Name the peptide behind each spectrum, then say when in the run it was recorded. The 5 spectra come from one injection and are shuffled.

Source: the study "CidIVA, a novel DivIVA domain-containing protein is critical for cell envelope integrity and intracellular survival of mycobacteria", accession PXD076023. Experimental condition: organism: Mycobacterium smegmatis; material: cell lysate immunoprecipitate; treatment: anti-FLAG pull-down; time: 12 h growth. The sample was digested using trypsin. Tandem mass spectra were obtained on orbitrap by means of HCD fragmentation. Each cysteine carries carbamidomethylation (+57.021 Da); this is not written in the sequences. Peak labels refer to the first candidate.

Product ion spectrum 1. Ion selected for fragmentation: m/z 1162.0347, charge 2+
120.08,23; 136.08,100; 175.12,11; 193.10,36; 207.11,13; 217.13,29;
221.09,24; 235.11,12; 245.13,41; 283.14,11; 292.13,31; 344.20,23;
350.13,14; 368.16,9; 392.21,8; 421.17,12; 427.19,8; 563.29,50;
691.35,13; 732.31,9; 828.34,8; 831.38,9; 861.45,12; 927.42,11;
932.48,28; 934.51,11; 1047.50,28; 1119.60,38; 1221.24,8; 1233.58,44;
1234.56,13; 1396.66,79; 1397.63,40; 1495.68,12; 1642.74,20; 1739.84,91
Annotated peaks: y1 (175.12), y4 (563.29), y5 (691.35), y7 (861.45), y8 (932.48), y11 (1233.58), y12 (1396.66), y15 (1739.84), b2 (235.11), b3 (292.13), b7 (828.34), b8 (927.42), a2 (207.11), int YG-CO (193.10), int PF-CO (217.13), int YG (221.09), int PF (245.13), int PFV (344.20), int GYE (350.13), F immonium (120.08), Y immonium (136.08)
Best hit: AYGYEPFVYADDAGLQPYQR - confident, 98%
RT: 89.8 min

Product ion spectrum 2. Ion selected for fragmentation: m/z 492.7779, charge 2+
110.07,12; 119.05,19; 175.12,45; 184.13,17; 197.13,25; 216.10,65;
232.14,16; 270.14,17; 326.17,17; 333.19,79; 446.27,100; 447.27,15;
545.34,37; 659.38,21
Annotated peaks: y1 (175.12), y2 (232.14), y3 (333.19), y4 (446.27), y5 (545.34), y6 (659.38), b3 (326.17), a2 (197.13), int TN (216.10)
Best hit: [Gln->pyro-Glu]-QITNVLTGR - confident, 99%
RT: 81.3 min

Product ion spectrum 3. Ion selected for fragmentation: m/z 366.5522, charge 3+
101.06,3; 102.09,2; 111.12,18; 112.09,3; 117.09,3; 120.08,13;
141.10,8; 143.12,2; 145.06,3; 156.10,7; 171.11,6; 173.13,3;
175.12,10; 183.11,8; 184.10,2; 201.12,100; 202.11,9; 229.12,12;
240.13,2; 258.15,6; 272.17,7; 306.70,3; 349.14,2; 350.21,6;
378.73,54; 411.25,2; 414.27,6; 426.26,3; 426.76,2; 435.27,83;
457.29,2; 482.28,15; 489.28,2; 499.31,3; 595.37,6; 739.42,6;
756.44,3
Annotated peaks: y1 (175.12), y2 (272.17), y4 (499.31), y5++ (306.70), y6++ (350.21), y7 (756.44), y7++ (378.73), y8++ (435.27), b2 (229.12), y3-NH3 (411.25), y4-NH3 (482.28), y5-NH3 (595.37), y7-NH3 (739.42), y8-H2O++ (426.26), y8-NH3++ (426.76), a2 (201.12), int LG-CO (143.12), int GS (145.06), int LG (171.11), int LGS-H2O (240.13), int LGS (258.15), R-NH3 immonium (112.09)
Best hit: DLLGSIARPR - confident, 99%
RT: 56.8 min

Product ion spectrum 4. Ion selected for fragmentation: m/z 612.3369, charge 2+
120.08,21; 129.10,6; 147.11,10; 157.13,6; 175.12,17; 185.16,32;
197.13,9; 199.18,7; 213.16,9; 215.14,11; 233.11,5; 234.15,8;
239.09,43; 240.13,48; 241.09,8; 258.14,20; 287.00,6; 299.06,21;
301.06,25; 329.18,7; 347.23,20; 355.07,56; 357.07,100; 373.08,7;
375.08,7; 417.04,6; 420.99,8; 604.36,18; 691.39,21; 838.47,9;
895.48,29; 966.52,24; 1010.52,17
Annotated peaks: y1 (147.11), y2 (234.15), y3 (347.23), y6 (604.36), y7 (691.39), y8 (838.47), y9 (895.48), y10 (966.52), b3 (258.14), b4 (329.18), y1-H2O (129.10), b3-H2O (240.13), F immonium (120.08)
Best hit: GSIAGFSSAVLSK - confident, 99%
RT: 66.1 min

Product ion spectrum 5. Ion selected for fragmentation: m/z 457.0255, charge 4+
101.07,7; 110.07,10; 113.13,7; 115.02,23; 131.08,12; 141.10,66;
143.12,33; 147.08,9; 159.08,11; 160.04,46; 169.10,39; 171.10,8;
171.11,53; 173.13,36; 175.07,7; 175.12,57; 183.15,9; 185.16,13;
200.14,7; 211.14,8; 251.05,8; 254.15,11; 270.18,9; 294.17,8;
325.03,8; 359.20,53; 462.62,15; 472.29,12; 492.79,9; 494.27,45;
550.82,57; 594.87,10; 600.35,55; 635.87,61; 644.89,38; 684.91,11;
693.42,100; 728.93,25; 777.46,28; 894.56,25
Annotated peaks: y1 (175.12), y3 (359.20), y4 (472.29), y8 (894.56), y11++ (644.89), y12++ (693.42), y12+++ (462.62), y13++ (728.93), y14++ (777.46), b2 (159.08), y3-H2O++ (171.10), y12-NH3++ (684.91), b3-H2O (254.15), a2 (131.08), H immonium (110.07)
Best hit: ASLPAPTHRPLLVIPSR - confident, 99%
RT: 61.4 min